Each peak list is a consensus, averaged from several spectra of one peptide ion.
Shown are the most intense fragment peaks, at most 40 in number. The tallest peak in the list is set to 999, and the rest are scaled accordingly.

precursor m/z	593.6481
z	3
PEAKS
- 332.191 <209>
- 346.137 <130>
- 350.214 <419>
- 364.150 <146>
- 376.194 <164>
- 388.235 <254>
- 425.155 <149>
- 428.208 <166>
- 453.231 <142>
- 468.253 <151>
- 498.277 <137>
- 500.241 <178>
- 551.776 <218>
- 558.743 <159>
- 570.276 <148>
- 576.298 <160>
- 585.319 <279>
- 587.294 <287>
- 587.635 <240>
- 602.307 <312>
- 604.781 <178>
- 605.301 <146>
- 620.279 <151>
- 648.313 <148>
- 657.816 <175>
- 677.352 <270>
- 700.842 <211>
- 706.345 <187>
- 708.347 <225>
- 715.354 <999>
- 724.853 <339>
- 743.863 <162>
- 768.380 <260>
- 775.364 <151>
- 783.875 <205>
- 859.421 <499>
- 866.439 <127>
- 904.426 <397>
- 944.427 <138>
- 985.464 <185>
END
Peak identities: 350.214: b3 | 364.150: int. HPE | 468.253: y4 | 551.776: y10^2 | 576.298: b5 | 587.294: y5-H2O | 587.635: p-H2O^3 | 602.307: y11^2 | 605.301: y5 | 657.816: y12-H2O^2 | 677.352: b6 | 706.345: y13-H2O^2 | 715.354: y13^2 | 724.853: b13^2 | 768.380: b14^2 | 775.364: y14-NH3^2 | 783.875: y14^2 | 904.426: y8 | 985.464: y9-H2O
Proposed peptide: VIHPETVVGNQHHSPK
Posterior probability: 0.99
Modifications: none | Theoretical neutral mass: 1777.9224 Da

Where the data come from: The material is from Zea mays. Fragmentation = CID.